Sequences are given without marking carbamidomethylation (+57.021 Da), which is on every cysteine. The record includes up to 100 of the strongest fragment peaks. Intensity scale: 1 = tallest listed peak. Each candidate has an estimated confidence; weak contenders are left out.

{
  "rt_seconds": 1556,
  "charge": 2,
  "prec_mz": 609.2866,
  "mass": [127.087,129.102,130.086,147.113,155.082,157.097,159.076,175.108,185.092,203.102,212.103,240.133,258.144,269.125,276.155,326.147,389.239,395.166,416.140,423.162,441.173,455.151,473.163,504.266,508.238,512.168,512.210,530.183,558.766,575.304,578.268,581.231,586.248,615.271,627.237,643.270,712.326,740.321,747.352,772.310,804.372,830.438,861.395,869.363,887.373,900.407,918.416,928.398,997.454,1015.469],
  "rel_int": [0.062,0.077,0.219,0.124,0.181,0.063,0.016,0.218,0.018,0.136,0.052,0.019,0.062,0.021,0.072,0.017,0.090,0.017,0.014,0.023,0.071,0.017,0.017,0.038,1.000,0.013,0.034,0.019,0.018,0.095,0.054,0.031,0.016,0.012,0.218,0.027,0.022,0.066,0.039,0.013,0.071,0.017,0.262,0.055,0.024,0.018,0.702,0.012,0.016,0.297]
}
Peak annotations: {"int. PG-28": 127.09, "y1-18": 129.10, "y1-17": 130.09, "y1": 147.11, "int. PG": 155.08, "a2": 175.11, "b2-18": 185.09, "b2": 203.10, "int. PGG": 212.10, "y2-18": 258.14, "int. PGGG": 269.13, "y2": 276.16, "int. PGGGG": 326.15, "y3": 389.24, "int. PGGGGD": 441.17, "y4": 504.27, "y11^2": 508.24, "y12^2": 558.77, "y5": 575.30, "a8": 615.27, "b8": 643.27, "y7": 747.35, "y8": 804.37, "y9": 861.40, "y10-18": 900.41, "y10": 918.42, "y11-18": 997.45, "y11": 1015.47}
What it could be:
* TTPGGGGDADIEK - almost certain
Formula: C49H80N14O22
Calculated mass: 1216.5572 Da
Precursor error: +1.2 ppm
Backbone bonds with an ion: 11 of 12
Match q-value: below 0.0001
Protein match: 60 kDa SS-A/Ro ribonucleoprotein homolog (LOC113494479, A0A7E5VK22)
Protein's organism: Trichoplusia ni
Order taken from the database: G7-D8

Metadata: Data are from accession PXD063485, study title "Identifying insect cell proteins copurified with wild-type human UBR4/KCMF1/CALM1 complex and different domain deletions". This one is from Trichoplusia ni. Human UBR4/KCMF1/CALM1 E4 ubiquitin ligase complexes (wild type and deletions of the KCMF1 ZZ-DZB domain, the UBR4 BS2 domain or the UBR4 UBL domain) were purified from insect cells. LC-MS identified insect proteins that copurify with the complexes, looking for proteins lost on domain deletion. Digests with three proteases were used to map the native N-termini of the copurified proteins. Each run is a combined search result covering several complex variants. The protein sample was treated with trypsin for digestion. Instrument: Orbitrap Exploris 480; fragmentation: HCD.